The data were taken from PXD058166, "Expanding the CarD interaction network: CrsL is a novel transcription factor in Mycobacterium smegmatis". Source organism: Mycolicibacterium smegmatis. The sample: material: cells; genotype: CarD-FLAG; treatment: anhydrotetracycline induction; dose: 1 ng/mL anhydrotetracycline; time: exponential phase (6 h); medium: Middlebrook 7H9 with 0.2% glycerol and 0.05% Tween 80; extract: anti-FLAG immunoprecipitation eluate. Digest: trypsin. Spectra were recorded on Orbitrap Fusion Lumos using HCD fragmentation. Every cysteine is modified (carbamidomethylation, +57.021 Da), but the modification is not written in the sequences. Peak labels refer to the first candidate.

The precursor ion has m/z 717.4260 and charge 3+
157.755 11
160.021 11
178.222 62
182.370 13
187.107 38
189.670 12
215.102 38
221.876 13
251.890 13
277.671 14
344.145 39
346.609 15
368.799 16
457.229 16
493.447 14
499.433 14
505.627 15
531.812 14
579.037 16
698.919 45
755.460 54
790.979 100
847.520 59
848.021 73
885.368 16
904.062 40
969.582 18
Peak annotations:
698.919  y_14++
755.460  y_15++
790.979  y_16++
847.520  y_17++
904.062  y_18++
215.102  b_2
344.145  b_3
457.229  b_4
187.107  a_2
848.021  y_17++ isotope
Candidate peptides: {"DVELLALAQLIGAAGTLVARR": 0.90}
PTMs: none
Chemical formula: C95H168N28O28
Mass error: -1.0 ppm
Explained intensity: 64%
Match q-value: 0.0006
Organism: Mycolicibacterium smegmatis
Residues the ladder does not order: D1-V2, A8-R21